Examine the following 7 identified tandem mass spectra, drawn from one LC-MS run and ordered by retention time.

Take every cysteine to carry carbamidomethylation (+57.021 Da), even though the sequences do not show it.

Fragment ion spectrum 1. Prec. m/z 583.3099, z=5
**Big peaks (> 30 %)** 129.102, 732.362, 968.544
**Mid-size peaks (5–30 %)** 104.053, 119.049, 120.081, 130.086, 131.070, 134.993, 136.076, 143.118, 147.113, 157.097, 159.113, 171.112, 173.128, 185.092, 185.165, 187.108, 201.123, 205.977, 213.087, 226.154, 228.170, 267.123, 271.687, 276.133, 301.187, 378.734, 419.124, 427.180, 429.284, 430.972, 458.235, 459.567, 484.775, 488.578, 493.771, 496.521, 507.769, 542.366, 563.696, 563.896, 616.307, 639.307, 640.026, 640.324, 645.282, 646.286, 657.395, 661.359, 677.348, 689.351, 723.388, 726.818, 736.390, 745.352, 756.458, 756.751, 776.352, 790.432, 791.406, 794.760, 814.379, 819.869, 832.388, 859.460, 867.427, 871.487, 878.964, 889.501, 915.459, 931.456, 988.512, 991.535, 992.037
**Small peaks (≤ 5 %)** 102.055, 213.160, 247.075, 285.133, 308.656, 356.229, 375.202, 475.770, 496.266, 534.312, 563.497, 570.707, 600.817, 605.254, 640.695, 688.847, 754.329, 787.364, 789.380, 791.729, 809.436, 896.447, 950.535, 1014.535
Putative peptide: VKGDMDVSVPKVEGEM(ox)KVPDVDIKGPK, 99%
Calculated monoisotopic mass: 2911.5035 Da | Share of listed intensity explained: 47%
Identified fragments: 129.102 is y1-H2O | 968.544 is y9 | 484.775 is y9²⁺ | 661.359 is y18³⁺ | 646.286 is b6 | 271.687 is y5²⁺ | 832.388 is b8 | 301.187 is y3 | 226.154 is y2-H2O | 723.388 is y20³⁺ | 147.113 is y1 | 104.053 is M immonium | 378.734 is y7²⁺ | 657.395 is y6 | 429.284 is y4 | 736.390 is y13²⁺ | 814.379 is b8-H2O | 992.037 is y18²⁺ isotope | 228.170 is b2 | 542.366 is y5 | 427.180 is internal PDVD | 756.458 is y7 | 931.456 is b9 | 563.696 is y26⁵⁺ isotope | 563.896 is y26⁵⁺ 2nd isotope | 871.487 is y8 | 991.535 is y18²⁺ | 794.760 is y22³⁺ | 130.086 is y1-NH3 | 419.124 is internal GDMD | 878.964 is y16²⁺ | 745.352 is b7 | 475.770 is y9-H2O²⁺ | 102.055 is E immonium | 563.497 is y26⁵⁺ | 950.535 is y9-H2O | 534.312 is y10²⁺

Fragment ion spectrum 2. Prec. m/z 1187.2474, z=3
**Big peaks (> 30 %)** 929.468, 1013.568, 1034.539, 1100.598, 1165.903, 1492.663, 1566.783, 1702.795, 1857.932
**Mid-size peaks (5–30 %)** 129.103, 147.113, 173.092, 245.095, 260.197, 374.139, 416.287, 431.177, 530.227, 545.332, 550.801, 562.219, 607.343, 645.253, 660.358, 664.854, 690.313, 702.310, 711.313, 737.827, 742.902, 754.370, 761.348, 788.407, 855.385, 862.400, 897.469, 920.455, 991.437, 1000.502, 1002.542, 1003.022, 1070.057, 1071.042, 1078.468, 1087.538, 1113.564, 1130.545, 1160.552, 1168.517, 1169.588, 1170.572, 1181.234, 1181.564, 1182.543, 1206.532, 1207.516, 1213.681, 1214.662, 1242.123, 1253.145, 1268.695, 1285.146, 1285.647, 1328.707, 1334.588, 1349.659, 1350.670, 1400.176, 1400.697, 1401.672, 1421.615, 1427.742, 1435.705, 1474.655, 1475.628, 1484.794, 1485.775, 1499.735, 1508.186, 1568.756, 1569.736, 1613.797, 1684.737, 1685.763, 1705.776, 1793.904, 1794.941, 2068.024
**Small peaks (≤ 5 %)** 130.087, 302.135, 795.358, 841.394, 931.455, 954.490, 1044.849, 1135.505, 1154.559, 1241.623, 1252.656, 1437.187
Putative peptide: TAEEMKATESGAQSAPLPM(ox)EGVDISPKQDEGVLK, 99%
Calculated monoisotopic mass: 3558.7069 Da | Share of listed intensity explained: 77%
Identified fragments: 929.468 is y17²⁺ | 1034.539 is y19²⁺ | 1702.795 is b17 | 1492.663 is b15 | 1013.568 is y9 | 1165.903 is p-CH4SO³⁺ | 1100.598 is y10 | 1857.932 is y17 | 897.469 is y17-CH4SO²⁺ | 761.348 is b7 | 1181.564 is p-NH3³⁺ | 1328.707 is y12 | 1285.647 is y25²⁺ isotope | 1213.681 is y11 | 545.332 is y5 | 1070.057 is y20²⁺ | 737.827 is b15-H2O²⁺ | 1484.794 is y14 | 991.437 is b9 | 1334.588 is b13 | 1474.655 is b15-H2O | 702.310 is b14-H2O²⁺ | 431.177 is b4 | 260.197 is y2 | 562.219 is b5 | 1421.615 is b14 | 1206.532 is b12 | 1435.705 is y28²⁺ | 1002.542 is y19-CH4SO²⁺ | 416.287 is y4 | 1285.146 is y25²⁺ | 129.103 is y1-H2O | 1400.176 is y27²⁺ | 1499.735 is y29²⁺ | 862.400 is b8 | 1113.564 is y21²⁺ | 1475.628 is b15-NH3 | 920.455 is y17-H2O²⁺ | 690.313 is b6 | 607.343 is y11²⁺ | 1078.468 is b10 | 530.227 is internal PM(ox)EGV | 550.801 is y10²⁺ | 147.113 is y1 | 173.092 is b2 | 374.139 is internal PM(ox)E | 1253.145 is y25-CH4SO²⁺ | 742.902 is y14²⁺ | 1181.234 is p-H2O³⁺ | 645.253 is internal PM(ox)EGVD | 711.313 is b14²⁺ | 1685.763 is b17-NH3 | 660.358 is y6 | 1242.123 is y24²⁺ isotope | 245.095 is internal PM(ox) | 1349.659 is y26²⁺ | 788.407 is y7 | 664.854 is y12²⁺ | 1508.186 is b29²⁺ | 302.135 is b3 | 130.087 is y1-NH3 | 795.358 is b16²⁺ | 1241.623 is y24²⁺ | 1135.505 is b11

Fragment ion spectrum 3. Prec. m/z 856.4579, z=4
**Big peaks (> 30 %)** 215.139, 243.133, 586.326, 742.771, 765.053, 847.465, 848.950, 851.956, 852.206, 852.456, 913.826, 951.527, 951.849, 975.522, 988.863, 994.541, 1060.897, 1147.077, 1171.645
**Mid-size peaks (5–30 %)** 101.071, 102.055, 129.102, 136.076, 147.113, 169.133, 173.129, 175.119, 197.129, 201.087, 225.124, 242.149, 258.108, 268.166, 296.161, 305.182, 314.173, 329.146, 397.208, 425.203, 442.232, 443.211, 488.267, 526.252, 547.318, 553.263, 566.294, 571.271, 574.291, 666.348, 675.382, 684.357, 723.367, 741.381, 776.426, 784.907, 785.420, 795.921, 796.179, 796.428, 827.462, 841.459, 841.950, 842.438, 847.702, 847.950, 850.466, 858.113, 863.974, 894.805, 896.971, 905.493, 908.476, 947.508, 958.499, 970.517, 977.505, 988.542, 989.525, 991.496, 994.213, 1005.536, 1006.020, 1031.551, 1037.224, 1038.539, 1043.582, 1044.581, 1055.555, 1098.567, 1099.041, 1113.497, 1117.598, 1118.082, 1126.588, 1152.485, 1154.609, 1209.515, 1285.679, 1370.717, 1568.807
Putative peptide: ELAEQLGLSTGEKEKLPGELEPVQATQNKTGK, 99%
Calculated monoisotopic mass: 3421.7940 Da | Share of listed intensity explained: 69%
Identified fragments: 852.456 is p-NH3⁴⁺ isotope | 215.139 is a2 | 913.826 is y26³⁺ | 586.326 is y11²⁺ | 852.206 is p-NH3⁴⁺ | 1171.645 is y11 | 848.950 is y16²⁺ | 994.541 is y28³⁺ isotope | 1060.897 is y30³⁺ | 951.527 is y27³⁺ | 851.956 is p-H2O⁴⁺ | 243.133 is b2 | 847.465 is y8 | 975.522 is y9 | 201.087 is internal AE | 776.426 is y7 | 1037.224 is y29³⁺ | 197.129 is internal PV | 129.102 is y1-H2O | 994.213 is y28³⁺ | 329.146 is internal AEQ | 1118.082 is b21-NH3²⁺ | 905.493 is y17²⁺ | 296.161 is b3-H2O | 666.348 is b6-H2O | 553.263 is b5-H2O | 684.357 is b6 | 102.055 is a1 | 101.071 is Q immonium | 425.203 is b4-H2O | 314.173 is b3 | 305.182 is y3 | 1126.588 is b21²⁺ | 258.108 is internal EQ | 571.271 is b5 | 1117.598 is b21-H2O²⁺ | 488.267 is y9²⁺ | 958.499 is y9-NH3 | 526.252 is internal PGELE | 442.232 is internal LAEQ | 675.382 is y6 | 169.133 is internal PV-CO | 397.208 is internal LPGE | 242.149 is internal QL | 225.124 is b2-H2O | 863.974 is b16²⁺ | 147.113 is y1 | 723.367 is b7-H2O | 1005.536 is b19²⁺ | 894.805 is y25³⁺ | 566.294 is y16³⁺ | 443.211 is b4 | 268.166 is internal LPG | 1154.609 is y11-NH3 | 896.971 is y17-NH3²⁺ | 741.381 is b7 | 795.921 is y30⁴⁺ | 547.318 is y5

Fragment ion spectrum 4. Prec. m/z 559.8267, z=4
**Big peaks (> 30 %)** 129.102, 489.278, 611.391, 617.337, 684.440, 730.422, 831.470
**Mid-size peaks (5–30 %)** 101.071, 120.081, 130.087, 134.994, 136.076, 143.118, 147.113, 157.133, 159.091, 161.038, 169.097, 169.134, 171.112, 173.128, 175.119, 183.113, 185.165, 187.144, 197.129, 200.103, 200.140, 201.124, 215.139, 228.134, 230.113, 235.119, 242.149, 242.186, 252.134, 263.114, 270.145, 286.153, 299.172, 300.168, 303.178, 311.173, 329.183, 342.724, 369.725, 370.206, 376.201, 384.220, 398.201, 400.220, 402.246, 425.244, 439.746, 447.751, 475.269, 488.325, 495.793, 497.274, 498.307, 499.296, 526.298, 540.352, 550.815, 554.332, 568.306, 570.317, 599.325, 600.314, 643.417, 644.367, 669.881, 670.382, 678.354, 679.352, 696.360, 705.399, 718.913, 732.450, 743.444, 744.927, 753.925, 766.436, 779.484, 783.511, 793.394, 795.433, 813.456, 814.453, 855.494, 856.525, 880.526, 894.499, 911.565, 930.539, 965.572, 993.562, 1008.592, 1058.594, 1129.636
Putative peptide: LKAGVAAPATQVAQVTLQSVQR, 99%
Calculated monoisotopic mass: 2235.2699 Da | Share of listed intensity explained: 60%
Identified fragments: 617.337 is y5 | 489.278 is y4 | 831.470 is y7 | 730.422 is y6 | 611.391 is b7 | 101.071 is Q immonium | 930.539 is y8 | 299.172 is internal QVA | 175.119 is y1 | 200.103 is internal AQ | 600.314 is y5-NH3 | 303.178 is y2 | 402.246 is y3 | 228.134 is internal QV | 540.352 is b6 | 497.274 is internal PATQV | 197.129 is internal TL-H2O | 215.139 is internal TL | 1008.592 is b11 | 779.484 is b9 | 1129.636 is y10 | 599.325 is y5-H2O | 201.124 is internal VT | 670.382 is y12-H2O²⁺ isotope | 300.168 is y5-H2O²⁺ | 1058.594 is y9 | 173.128 is internal VT-CO | 187.144 is internal TL-CO | 230.113 is internal TQ | 398.201 is internal PATQ | 143.118 is internal VA-CO | 311.173 is internal AAPA | 169.097 is internal AP | 880.526 is b10 | 183.113 is internal VT-H2O | 200.140 is internal KA | 495.793 is b11-H2O²⁺ | 568.306 is internal PATQVA | 286.153 is y2-NH3 | 171.112 is internal VA | 242.149 is internal LQ | 270.145 is internal PAT | 669.881 is y12-H2O²⁺ | 242.186 is b2 | 400.220 is internal ATQV | 252.134 is internal PAT-H2O | 329.183 is internal TQV | 814.453 is y7-NH3 | 554.332 is b12²⁺ | 744.927 is b16-H2O²⁺ | 813.456 is y15²⁺

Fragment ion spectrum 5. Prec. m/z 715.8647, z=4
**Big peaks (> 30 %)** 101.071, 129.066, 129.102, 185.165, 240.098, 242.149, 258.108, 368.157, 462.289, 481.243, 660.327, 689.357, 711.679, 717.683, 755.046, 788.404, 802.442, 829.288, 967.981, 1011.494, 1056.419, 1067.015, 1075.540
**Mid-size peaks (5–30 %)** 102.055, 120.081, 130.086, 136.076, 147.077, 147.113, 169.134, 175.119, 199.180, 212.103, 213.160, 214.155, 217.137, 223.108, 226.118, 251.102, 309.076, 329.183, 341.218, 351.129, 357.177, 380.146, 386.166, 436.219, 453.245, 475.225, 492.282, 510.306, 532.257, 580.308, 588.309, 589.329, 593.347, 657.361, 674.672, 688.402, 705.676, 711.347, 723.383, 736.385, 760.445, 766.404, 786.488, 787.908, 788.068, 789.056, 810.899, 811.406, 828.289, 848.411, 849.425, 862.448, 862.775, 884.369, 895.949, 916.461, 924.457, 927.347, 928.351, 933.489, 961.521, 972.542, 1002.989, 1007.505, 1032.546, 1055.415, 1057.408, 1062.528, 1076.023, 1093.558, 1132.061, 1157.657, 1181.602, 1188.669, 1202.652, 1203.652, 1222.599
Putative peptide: EQQIVIQSSGGLSKDDIENMVKNAEK, 99%
Calculated monoisotopic mass: 2859.4284 Da | Share of listed intensity explained: 46%
Identified fragments: 368.157 is b3-H2O | 1011.494 is y19²⁺ | 240.098 is b2-H2O | 788.404 is y22³⁺ isotope | 258.108 is b2 | 1075.540 is y20²⁺ | 755.046 is y21³⁺ | 129.102 is y1-H2O | 101.071 is Q immonium | 481.243 is b4-H2O | 967.981 is y18²⁺ | 1067.015 is y20-NH3²⁺ | 357.177 is internal IEN | 862.775 is b24³⁺ isotope | 924.457 is y17²⁺ | 788.068 is y22³⁺ | 102.055 is a1 | 588.309 is y10²⁺ | 147.113 is y1 | 329.183 is y3-H2O | 589.329 is y5 | 386.166 is b3 | 895.949 is y16²⁺ | 341.218 is internal QIV | 916.461 is y8-NH3 | 1132.061 is y21²⁺ | 1002.989 is y19-NH3²⁺ | 811.406 is y14²⁺ isotope | 674.672 is y19³⁺ | 688.402 is y6 | 1062.528 is y9 | 862.448 is b24³⁺ | 130.086 is y1-NH3 | 1181.602 is y22²⁺ | 933.489 is y8 | 810.899 is y14²⁺ | 580.308 is b5-H2O

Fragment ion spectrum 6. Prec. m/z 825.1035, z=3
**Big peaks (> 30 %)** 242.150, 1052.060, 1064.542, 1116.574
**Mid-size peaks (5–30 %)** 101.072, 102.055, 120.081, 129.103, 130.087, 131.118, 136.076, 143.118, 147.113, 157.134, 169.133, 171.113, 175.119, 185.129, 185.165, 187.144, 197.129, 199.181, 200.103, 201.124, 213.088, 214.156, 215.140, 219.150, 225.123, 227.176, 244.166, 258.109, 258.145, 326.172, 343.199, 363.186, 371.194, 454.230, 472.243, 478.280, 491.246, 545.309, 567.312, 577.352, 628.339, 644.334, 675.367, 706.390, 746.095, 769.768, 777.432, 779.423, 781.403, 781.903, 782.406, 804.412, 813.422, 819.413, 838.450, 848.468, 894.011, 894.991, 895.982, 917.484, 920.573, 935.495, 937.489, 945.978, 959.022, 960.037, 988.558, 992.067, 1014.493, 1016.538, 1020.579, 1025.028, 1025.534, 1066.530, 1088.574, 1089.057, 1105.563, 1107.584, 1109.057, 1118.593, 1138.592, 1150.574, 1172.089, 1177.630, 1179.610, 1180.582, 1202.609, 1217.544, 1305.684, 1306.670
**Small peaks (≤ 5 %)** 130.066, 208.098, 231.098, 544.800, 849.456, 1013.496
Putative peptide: LQEADQLLSTRTEALEALQSEK, 99%
Calculated monoisotopic mass: 2472.2708 Da | Share of listed intensity explained: 51%
Identified fragments: 1116.574 is y20²⁺ | 242.150 is b2 | 1052.060 is y19²⁺ | 935.495 is b17²⁺ | 782.406 is y14²⁺ isotope | 838.450 is y15²⁺ | 1016.538 is y18²⁺ | 129.103 is y1-H2O | 959.022 is y17²⁺ | 781.903 is y14²⁺ | 225.123 is b2-NH3 | 147.113 is y1 | 1172.089 is y21-NH3²⁺ | 371.194 is b3 | 894.991 is y16²⁺ | 1107.584 is y20-H2O²⁺ | 199.181 is internal LL-CO | 201.124 is internal LS | 213.088 is internal TE-H2O | 363.186 is y3 | 101.072 is Q immonium | 804.412 is y7 | 102.055 is E immonium | 343.199 is a3 | 130.087 is y1-NH3 | 185.129 is internal AL | 258.145 is y2-H2O | 675.367 is y6 | 214.156 is a2 | 917.484 is y8 | 491.246 is y4 | 819.413 is p-NH3³⁺ | 258.109 is internal QE | 628.339 is b11²⁺ | 227.176 is internal LL | 157.134 is internal AL-CO | 231.098 is internal TE | 130.066 is y2-NH3²⁺

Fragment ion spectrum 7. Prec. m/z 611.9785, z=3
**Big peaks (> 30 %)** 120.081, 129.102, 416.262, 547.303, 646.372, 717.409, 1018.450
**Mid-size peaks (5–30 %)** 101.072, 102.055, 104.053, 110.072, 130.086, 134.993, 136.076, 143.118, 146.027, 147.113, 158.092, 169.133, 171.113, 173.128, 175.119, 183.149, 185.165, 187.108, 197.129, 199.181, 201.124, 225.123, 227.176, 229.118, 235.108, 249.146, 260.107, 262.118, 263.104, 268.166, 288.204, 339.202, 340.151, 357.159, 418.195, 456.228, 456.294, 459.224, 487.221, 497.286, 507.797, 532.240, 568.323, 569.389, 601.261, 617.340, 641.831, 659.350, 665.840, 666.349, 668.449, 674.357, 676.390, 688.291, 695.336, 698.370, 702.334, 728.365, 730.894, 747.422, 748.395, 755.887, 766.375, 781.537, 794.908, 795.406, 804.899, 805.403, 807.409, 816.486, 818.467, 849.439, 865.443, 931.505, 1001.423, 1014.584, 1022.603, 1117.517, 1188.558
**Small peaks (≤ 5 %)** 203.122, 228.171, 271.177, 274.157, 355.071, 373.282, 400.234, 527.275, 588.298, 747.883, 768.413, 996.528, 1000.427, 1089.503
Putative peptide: (pyro)-QLDFNSSKDVAVMQLR, 99%
Calculated monoisotopic mass: 1832.9091 Da | Share of listed intensity explained: 58%
Identified fragments: 547.303 is y4 | 646.372 is y5 | 717.409 is y6 | 1018.450 is b9 | 120.081 is F immonium | 416.262 is y3 | 197.129 is a2 | 175.119 is y1 | 1117.517 is b10 | 931.505 is y8 | 201.124 is internal LD-CO | 288.204 is y2 | 674.357 is y12²⁺ | 143.118 is internal VA-CO | 1188.558 is b11 | 340.151 is b3 | 235.108 is internal DF-CO | 104.053 is M immonium | 171.113 is internal VA | 805.403 is y14²⁺ | 225.123 is b2 | 688.291 is b6 | 229.118 is internal LD | 816.486 is y7 | 617.340 is y11²⁺ | 601.261 is b5 | 262.118 is internal FN | 418.195 is internal SSKD | 158.092 is y1-NH3 | 487.221 is b4 | 1001.423 is b9-NH3 | 459.224 is a4 | 101.072 is Q immonium | 260.107 is internal MQ | 263.104 is internal DF | 665.840 is y12-NH3²⁺ | 1000.427 is b9-H2O | 271.177 is y2-NH3 | 747.883 is y13²⁺ | 400.234 is y7-NH3²⁺ | 274.157 is y4²⁺

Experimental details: The sample comes from Homo sapiens. The sample: strain: HCC1937; material: cells; extract: HLA class I bound peptides (immunoprecipitation); method: Q Exactive. The data were collected using HCD fragmentation.